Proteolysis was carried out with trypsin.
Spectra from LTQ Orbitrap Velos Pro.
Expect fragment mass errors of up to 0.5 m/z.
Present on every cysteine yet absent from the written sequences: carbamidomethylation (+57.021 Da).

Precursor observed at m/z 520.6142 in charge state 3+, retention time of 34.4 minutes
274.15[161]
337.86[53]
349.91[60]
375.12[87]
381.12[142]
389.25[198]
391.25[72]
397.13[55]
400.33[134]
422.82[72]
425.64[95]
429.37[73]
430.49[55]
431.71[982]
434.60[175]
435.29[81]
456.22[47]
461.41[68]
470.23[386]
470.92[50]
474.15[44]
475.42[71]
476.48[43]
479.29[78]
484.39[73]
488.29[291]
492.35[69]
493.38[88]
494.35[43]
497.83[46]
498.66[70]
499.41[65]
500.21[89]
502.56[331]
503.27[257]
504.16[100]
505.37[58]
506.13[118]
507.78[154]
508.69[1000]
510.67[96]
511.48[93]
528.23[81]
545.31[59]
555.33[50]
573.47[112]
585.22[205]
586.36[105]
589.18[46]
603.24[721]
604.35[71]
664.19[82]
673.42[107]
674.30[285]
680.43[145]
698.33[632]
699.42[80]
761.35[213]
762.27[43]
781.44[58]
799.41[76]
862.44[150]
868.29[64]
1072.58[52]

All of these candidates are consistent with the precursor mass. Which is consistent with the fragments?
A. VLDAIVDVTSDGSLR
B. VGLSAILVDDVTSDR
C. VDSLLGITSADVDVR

Answer: C (VDSLLGITSADVDVR). b and y ions matched: 4 for A, 2 for B and 17 for C.

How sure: very strong
Interpreted peaks: y2 = 274.15, b7++ = 349.91, y7++ = 381.12, y3 = 389.25, b8-H2O++ = 391.25, b4-H2O = 397.13, b8++ = 400.33, y8++ = 431.71, b10-H2O++ or y4-H2O = 470.23, y4 = 488.29, y10-H2O++ = 507.78, b5 = 528.23, y11++ = 573.47, b6 or y5-H2O = 585.22, y5 = 603.24, y5 13C = 604.35, y13++ = 673.42, y6 = 674.30, b7 = 698.33, b7 13C = 699.42, y7 = 761.35, y7 13C = 762.27, b8-H2O = 781.44, b8 = 799.41, y8 = 862.44, b11 = 1072.58